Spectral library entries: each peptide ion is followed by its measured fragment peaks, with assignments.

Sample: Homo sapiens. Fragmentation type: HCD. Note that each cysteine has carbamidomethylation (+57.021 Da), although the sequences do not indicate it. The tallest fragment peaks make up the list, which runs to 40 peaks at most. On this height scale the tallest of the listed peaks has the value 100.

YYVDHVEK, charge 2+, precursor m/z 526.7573
110.072=6 imm H
119.050=6
120.082=3
129.103=10 y1-H2O+
130.087=6 y1-NH3+
136.076=100 imm Y
143.119=3
147.114=7 y1+
175.120=4
209.141=5 HV-CO internal
235.145=4
237.136=9 HV internal
240.135=3
242.151=3
253.094=9 DH internal
254.120=5
258.146=4 y2-H2O+
299.141=76 a2+
327.136=10 b2+
334.153=8
348.167=5
352.163=29 VDH internal
375.226=6 y3+
380.158=3
405.226=3
423.237=6
433.222=4
451.232=13 VDHV internal
481.207=4 DHVE internal
494.276=2 y4-H2O+
512.286=23 y4+
515.228=4 YVDH internal
580.276=10
586.305=3
614.296=6
627.314=11 y5+
708.371=6 y6-H2O+
726.382=30 y6+
810.354=4
889.447=8 y7+
Confidence: 99%

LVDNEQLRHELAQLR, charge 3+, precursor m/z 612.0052
158.093=2 y1-NH3+
175.120=16 y1+
185.166=69 a2+
213.161=11 b2+
249.100=2
328.190=2 b3+
355.073=2
356.072=2
359.122=3 DNE internal
416.261=3 y3+
430.279=4
448.260=11
487.301=6 y4+
511.802=3 y8++
545.306=3
546.303=2
568.346=3 y9++
583.330=6
600.388=24 y5+
610.313=2
632.374=18 y10++
632.867=11
674.351=5 b11++
688.386=2 y11-NH3++
696.894=3 y11++
729.428=11 y6+
745.402=3 y12-NH3++
745.900=9
753.914=56 y12++
756.371=3
802.418=3 y13-H2O++
802.917=19 y13-NH3++
811.429=100 y13++
816.917=3
817.413=3
852.446=3 y14-NH3++
860.963=23 y14++
866.484=19 y7+
1022.486=3
1118.647=3 y9-NH3+
Confidence: 99%

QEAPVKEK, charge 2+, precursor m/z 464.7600
110.072=18
129.103=100 y1-H2O+
130.087=28 y1-NH3+
147.114=24 y1+
169.135=40 PV-CO internal
195.078=16
197.130=19 PV internal
208.065=83
212.104=34
213.088=8
230.115=8 a2+
232.063=14
240.099=35 b2-H2O+
240.135=42
241.083=40 b2-NH3+
258.110=9 b2+
258.147=48 y2-H2O+
268.167=7 APV internal
276.157=35 y2+
291.686=29 y5-H2O++
300.691=48 y5++
311.138=26 b3-H2O+
325.225=20 PVK internal
336.211=20 y6++
361.029=7
386.242=17 y3-H2O+
404.253=39 y3+
408.189=8 b4-H2O+
436.258=19
454.269=25 PVKE internal
455.756=52 precursor-H2O++
456.252=56 precursor-NH3++
479.265=15
503.321=27 y4+
507.261=18 b5-H2O+
582.363=8 y5-H2O+
600.377=96 y5+
635.355=18 b6-H2O+
671.414=51 y6+
746.386=21
Confidence: 99%

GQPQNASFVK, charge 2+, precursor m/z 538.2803
101.072=16 imm Q
110.072=33
115.087=18
120.081=25 imm F
129.066=44
129.102=66 y1-H2O+
130.087=28 y1-NH3+
141.066=23
147.113=48 y1+
152.034=38
167.055=43
169.062=79 b2-NH3+
175.119=28
183.113=20
186.087=73 b2+
198.124=19 QP-CO internal
201.123=19
226.119=55 QP internal
246.182=13 y2+
299.062=77
301.059=100
340.161=22 PQN internal
346.975=16
361.027=17
411.200=25 b4+
417.035=46
437.228=19 y8-NH3++
445.740=64 y8++
480.285=19 y4+
551.320=14 y5+
627.290=23
645.299=17 PQNASF internal
650.327=51
665.362=47 y6+
721.366=24
776.394=18 y7-NH3+
793.420=31 y7+
832.394=23
849.423=24
890.472=95 y8+
Confidence: 99%